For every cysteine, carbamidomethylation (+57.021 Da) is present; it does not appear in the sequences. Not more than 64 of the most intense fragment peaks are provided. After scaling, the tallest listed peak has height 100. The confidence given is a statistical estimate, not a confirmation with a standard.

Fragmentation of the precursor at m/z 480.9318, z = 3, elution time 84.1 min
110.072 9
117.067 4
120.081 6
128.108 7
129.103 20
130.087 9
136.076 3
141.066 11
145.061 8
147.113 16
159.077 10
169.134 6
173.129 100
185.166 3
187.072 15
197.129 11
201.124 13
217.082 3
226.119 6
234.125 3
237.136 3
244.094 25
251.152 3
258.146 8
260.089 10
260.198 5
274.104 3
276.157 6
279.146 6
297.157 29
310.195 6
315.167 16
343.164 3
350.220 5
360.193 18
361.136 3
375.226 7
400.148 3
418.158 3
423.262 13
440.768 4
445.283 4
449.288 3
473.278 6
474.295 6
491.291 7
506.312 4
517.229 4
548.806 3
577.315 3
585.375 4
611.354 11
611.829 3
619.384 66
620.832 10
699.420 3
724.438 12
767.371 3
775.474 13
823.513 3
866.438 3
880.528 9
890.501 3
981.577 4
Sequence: SISGDTGVIHVVEK, very strong
Formula: C62H105N17O22
Share of listed intensity explained: 46%
Protein: Nicastrin (NCSTN, Q92542)
Protein's organism: Homo sapiens
Measured neutral mass: 1439.774 Da
What each peak is: y(1) at 147.11 | y(2) at 276.16 | y(3) at 375.23 | y(4) at 474.30 | y(5) at 611.35 | y(6) at 724.44 | y(7) at 823.51 | y(8) at 880.53 | y(8) 2+ at 440.77 | y(9) at 981.58 | y(9) 2+ at 491.29 | y(10) 2+ at 548.81 | y(11) 2+ at 577.32 | y(12) 2+ at 620.83 | b(2) at 201.12 | y(1)-H2O at 129.10 | y(1)-NH3 at 130.09 | y(2)-H2O at 258.15 | y(12)-H2O 2+ at 611.83 | a(2) at 173.13 | int(SGD) at 260.09 | int(GDT) at 274.10 | int(VIH) at 350.22 | int(SGDT) at 361.14 | int(VIHV) at 449.29 | H immonium at 110.07
Looks chimeric with: ADGVPVYLK, 2+, precursor 481.27. Ions: b(2) at 187.07 | b(3) at 244.09 | y(2) at 260.20 | b(4) at 343.16 | y(3) at 423.26 | y(5) at 619.38 | y(7) at 775.47 | y(8) at 890.50

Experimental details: This sample is of Homo sapiens origin. The sample: method: Q Exactive, LC-MS/MS. MS2 fragmentation method: HCD.